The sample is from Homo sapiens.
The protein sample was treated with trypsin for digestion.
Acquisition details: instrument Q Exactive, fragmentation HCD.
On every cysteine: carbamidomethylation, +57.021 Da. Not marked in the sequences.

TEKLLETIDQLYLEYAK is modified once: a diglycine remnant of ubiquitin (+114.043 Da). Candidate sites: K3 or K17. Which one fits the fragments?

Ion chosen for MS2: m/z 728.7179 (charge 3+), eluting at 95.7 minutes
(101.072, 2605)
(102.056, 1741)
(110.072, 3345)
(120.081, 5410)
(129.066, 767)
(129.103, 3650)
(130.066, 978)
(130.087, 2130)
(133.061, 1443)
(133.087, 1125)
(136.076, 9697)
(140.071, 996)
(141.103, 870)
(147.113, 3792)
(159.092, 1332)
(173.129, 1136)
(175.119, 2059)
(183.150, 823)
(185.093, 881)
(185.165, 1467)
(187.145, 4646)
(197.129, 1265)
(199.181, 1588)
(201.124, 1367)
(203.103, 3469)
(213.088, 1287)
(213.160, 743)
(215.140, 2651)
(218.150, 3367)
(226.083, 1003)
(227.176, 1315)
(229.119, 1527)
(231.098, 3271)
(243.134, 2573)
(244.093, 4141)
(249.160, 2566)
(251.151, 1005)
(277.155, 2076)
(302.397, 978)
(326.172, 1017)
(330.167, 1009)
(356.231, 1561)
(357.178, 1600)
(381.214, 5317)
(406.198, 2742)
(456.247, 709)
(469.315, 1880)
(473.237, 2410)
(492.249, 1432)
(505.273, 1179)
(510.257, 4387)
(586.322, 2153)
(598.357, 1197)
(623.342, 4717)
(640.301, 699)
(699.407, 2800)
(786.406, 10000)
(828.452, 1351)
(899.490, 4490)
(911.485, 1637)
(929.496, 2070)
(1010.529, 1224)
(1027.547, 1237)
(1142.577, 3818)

The position is K3, as in TEK[+114.0429]LLETIDQLYLEYAK. Take y3 at 381.214, y5 at 623.342 and y6 at 786.406: this evidence fits K3 and not K17.

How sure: 99%
Ions assigned: y1 = 147.113, y2 = 218.150, y3 = 381.214, y4 = 510.257, y5 = 623.342, y6 = 786.406, y7 = 899.490, y8 = 1027.547, y9 = 1142.577, b2 = 231.098, b3 = 473.237, b4 = 586.322, b5 = 699.407, b6 = 828.452, b7 = 929.496, y1-H2O = 129.103, y1-NH3 = 130.087, y2-NH3 = 201.124, y4-H2O = 492.249, y8-NH3 = 1010.529, y8-H2O²⁺ = 505.273, b2-H2O = 213.088, b7-H2O = 911.485, b7-H2O²⁺ = 456.247, a2 = 203.103, TI-CO internal = 187.145, TI-H2O internal = 197.129, LL-CO internal = 199.181, TI internal = 215.140, LL internal = 227.176, ID internal = 229.119, LE internal = 243.134, DQ internal = 244.093, LY-CO internal = 249.160, LY internal = 277.155, TID internal = 330.167, K[+114.0429]L internal = 356.231, IDQ internal = 357.178, YLE internal = 406.198, K[+114.0429]LL internal = 469.315, EK[+114.0429]LL internal = 598.357, imm(Q) = 101.072, imm(E) = 102.056, imm(Y) = 136.076